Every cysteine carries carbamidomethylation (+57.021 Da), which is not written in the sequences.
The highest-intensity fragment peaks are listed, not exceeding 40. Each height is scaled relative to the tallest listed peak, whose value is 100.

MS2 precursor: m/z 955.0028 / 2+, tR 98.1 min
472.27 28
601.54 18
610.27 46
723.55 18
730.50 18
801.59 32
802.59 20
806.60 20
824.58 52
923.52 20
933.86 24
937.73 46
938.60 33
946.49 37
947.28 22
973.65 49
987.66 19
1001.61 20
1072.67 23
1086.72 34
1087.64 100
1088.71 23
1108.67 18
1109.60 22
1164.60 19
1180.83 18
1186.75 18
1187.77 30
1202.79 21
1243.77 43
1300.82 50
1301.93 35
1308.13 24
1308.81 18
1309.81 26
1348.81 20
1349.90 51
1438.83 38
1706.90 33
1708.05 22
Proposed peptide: GKDFIFEATVTVEPEVK
Certainty: high
Molecular formula: C88H137N19O28
Calculated mass: 1907.9880 Da
Matched intensity: 19%
Bond coverage: 6 of 16
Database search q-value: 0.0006
Protein: Trigger factor (tig, A6QHK9)
Location: 101-117
Order taken from the database: G1-I5, F6-E7, T9-V10, T11-V12, P14-K17
Fragment matches: 472.27: y4 | 601.54: y5 or y11²⁺ | 801.59: y7 | 802.59: y7 M+1 | 946.49: p-H2O²⁺ | 1001.61: y9 | 1072.67: y10 | 1108.67: b10 | 1308.81: b12 | 1348.81: y12

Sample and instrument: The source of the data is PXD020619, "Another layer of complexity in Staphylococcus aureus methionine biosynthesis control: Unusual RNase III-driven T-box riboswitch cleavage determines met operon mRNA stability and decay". Source species: Staphylococcus aureus subsp. aureus str. Newman. Sample conditions: strain: Newman; material: cells; medium: chemically defined medium without methionine; treatment: methionine addition after methionine deprivation; dose: 10 mM methionine; time: 240 min after methionine addition; method: Orbitrap Elite, label-free. enzyme=trypsin. Acquired with CID fragmentation. The fragment scans are low resolution (about ±0.5 m/z).